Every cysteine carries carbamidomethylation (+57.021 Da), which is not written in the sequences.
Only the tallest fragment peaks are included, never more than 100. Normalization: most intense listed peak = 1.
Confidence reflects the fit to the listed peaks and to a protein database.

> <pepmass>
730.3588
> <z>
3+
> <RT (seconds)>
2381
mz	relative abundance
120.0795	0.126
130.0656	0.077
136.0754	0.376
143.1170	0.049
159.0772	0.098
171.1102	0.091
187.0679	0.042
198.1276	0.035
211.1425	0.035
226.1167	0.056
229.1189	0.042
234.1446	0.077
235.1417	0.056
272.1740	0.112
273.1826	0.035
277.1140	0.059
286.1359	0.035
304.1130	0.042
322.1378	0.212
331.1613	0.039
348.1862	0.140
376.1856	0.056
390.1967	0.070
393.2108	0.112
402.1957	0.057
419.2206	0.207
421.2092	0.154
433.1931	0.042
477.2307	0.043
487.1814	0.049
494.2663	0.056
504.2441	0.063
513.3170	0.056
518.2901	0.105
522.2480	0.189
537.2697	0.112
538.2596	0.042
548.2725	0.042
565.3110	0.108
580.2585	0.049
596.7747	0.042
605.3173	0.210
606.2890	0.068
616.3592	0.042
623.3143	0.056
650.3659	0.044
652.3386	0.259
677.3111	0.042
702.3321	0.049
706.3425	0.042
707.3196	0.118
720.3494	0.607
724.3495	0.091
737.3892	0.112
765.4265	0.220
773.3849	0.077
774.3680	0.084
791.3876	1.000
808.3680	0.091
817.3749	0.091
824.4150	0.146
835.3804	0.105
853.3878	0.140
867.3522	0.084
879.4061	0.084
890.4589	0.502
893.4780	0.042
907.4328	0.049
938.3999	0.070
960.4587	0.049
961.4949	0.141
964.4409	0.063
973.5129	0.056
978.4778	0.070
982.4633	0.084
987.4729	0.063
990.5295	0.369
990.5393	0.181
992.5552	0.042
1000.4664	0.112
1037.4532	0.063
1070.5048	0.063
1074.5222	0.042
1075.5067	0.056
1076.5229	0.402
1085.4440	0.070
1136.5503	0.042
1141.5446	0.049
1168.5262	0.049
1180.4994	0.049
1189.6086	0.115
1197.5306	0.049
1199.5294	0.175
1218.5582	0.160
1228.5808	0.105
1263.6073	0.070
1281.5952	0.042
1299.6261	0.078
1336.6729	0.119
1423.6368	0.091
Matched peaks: 791.3876 (y_8); 720.3494 (y_7); 890.4589 (y_9); 1076.5229 (y_11); 136.0754 (Imm-Y); 322.1378 (b_3); 605.3173 (y_6); 419.2206 (y_4); 522.2480 (b_5); 421.2092 (b_4); 961.4949 (y_10); 853.3878 (b_8); 348.1862 (y_3); 120.0795 (Imm-F); 1336.6729 (y_13); 1189.6086 (y_12); 1000.4664 (b_9); 393.2108 (a_4); 518.2901 (y_5); 835.3804 (b_8-H2O); 1228.5808 (b_11); 159.0772 (b_2); 724.3495 (b_7); 774.3680 (y_8-NH3); 982.4633 (b_9-H2O); 1299.6261 (b_12); 773.3849 (y_8-H2O); 234.1446 (y_2); 504.2441 (b_5-H2O); 402.1957 (y_4-NH3); 623.3143 (b_6); 376.1856 (internal FLD); 702.3321 (y_7-H2O); 229.1189 (internal LD); 433.1931 (internal TTTE); 706.3425 (b_7-H2O); 1281.5952 (b_12-H2O); 331.1613 (y_3-NH3)
Likeliest peptide: SAYVTTTEFLDAVADSVANSK
Confidence in the match: 0.99
Modifications: none | Elemental formula: C95H149N23O36 | Calculated mass: 2188.0536 Da | Precursor mass error: +0.5 ppm | Share of listed intensity explained: 56% | Backbone bonds with an ion: 18 of 20 | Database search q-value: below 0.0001 | Observed mass: 2188.055 Da

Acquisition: Recorded for this sample: organism: Schwanniomyces etchellsii; strain: CECT 11406; material: yeast cells. Digested with trypsin. Spectrometer: TripleTOF 6600+.